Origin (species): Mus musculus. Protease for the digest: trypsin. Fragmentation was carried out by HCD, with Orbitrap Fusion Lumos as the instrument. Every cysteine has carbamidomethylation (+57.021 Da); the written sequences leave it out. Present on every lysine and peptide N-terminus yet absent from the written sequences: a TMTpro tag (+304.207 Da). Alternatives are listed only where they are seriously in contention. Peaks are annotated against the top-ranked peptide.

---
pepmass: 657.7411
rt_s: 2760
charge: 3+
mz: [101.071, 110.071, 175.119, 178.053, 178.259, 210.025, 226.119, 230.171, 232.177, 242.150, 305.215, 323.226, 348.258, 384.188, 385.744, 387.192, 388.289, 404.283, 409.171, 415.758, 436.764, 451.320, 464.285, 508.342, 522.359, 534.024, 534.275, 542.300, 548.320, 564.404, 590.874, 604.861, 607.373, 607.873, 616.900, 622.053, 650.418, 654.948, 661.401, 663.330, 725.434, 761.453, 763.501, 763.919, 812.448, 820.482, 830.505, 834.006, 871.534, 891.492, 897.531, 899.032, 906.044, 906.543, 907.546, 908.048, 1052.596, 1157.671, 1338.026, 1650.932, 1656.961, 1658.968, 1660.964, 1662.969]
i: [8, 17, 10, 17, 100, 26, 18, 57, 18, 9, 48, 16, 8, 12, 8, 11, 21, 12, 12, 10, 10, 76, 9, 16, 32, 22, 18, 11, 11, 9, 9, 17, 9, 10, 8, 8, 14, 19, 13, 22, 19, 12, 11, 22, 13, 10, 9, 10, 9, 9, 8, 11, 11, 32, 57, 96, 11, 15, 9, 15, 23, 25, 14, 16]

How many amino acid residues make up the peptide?
9 amino acid residues.

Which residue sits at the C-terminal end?
Lysine, i.e. K.

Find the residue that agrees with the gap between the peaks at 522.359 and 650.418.
Peak-to-peak difference 128.059; matches glutamine (Q), residue mass 128.059.

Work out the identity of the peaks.
y1 +K at 451.320; y2 +A at 522.359; y3 +Q at 650.418; y4 +L at 763.501; y6^2+ +KL at 654.948; b3 +NED at 663.330; b4^2+ +K at 548.320; b5^2+ +L at 604.861; b6^2+ +L at 661.401; b7^2+ +Q at 725.434; immonium Q at 101.071; intact tag at 305.215

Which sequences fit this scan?
NEDKLLQAK
Confidence in the match: very strong, 99%

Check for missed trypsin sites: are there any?
Cleavage did not occur after K4; the total is 1.

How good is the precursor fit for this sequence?
Theory gives m/z 657.7400; the error is then +1.7 ppm.